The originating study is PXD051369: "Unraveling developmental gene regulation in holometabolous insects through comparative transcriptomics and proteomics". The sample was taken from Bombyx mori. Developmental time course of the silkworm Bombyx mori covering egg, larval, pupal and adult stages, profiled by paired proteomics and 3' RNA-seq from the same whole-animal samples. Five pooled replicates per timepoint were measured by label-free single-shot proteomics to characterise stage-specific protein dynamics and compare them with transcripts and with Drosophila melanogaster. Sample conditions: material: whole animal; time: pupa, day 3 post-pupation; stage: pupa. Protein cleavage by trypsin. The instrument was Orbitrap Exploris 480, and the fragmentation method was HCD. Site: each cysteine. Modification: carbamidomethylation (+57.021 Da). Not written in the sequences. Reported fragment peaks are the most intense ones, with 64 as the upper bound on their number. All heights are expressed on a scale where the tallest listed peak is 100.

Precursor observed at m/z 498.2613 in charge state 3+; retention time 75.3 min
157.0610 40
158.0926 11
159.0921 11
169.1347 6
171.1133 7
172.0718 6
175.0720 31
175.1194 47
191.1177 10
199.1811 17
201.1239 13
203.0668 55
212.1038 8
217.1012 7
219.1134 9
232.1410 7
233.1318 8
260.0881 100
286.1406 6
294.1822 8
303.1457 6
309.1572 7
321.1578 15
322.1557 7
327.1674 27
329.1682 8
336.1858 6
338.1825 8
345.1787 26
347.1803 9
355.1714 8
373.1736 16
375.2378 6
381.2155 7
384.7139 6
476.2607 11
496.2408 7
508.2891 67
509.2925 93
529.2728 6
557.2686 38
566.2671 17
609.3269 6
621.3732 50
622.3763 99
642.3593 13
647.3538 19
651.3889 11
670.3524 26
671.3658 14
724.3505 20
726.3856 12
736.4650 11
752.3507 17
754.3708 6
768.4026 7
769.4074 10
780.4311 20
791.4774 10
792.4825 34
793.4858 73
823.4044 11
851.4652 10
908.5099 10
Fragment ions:
- 294.1822: y2 +FK
- 381.2155: y3 +S
- 496.2408: y4 +D
- 609.3269: y5 +L
- 724.3505: y6 +D
- 557.2686: b5
- 670.3524: b6 +L
- 327.1674: b6-NH3^2
- 529.2728: a5
- 642.3593: a6
Assignment: RPSSELVDLDSFK (confidence 90%)
Elemental formula: C65H105N17O23; Calculated monoisotopic mass: 1491.7569 Da; Precursor error: +3.4 ppm; Cleavages seen: 7 of 12; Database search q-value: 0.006; Precursor neutral mass: 1491.762 Da